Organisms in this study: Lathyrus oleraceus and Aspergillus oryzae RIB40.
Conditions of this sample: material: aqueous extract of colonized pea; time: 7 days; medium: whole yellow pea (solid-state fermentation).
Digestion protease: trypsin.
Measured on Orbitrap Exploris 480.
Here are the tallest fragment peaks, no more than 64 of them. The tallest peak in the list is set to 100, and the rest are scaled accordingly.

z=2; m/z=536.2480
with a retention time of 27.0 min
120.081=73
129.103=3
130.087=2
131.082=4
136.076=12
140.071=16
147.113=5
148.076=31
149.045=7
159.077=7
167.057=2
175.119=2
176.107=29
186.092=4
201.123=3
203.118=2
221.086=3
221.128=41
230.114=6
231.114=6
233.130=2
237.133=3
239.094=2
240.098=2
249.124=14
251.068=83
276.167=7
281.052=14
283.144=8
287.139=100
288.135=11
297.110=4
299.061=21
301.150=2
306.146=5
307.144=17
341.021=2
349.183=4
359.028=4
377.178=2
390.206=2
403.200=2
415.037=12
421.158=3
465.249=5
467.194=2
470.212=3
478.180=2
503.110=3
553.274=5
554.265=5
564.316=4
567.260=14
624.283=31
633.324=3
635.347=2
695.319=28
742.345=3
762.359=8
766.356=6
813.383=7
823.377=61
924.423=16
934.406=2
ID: FTGAAGPYC(+57.02)K
Certainty: confident, 99%
Mods: carbamidomethylation on C9; Elemental formula: C48H70N12O14S; Theoretical neutral mass: 1070.4855 Da; Mass error: -3.8 ppm; Intensity explained: 46%; Cleavages seen: 9 of 9; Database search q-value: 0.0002; Protein: DNA, SC111 (AO090701000540, Q2U877); Position in protein: 148-157; Species: Aspergillus oryzae; Stretches of unproven order: none
Peak assignments: 120.08 Imm-F, 823.38 y8+, 221.13 a2+, 624.28 y5+, 695.32 y6+, 307.14 y2+, 924.42 y9+, 249.12 b2+, 567.26 y4+, 136.08 Imm-Y, 288.14 b3-H2O+, 159.08 int(TG), 231.11 b2-H2O+, 230.11 int(TGA), 766.36 y7+, 306.15 b3+, 147.11 y1+, 131.08 int(TG-CO), 129.10 y1-H2O+, 470.21 y3+, 301.15 int(TGAA), 130.09 y1-NH3+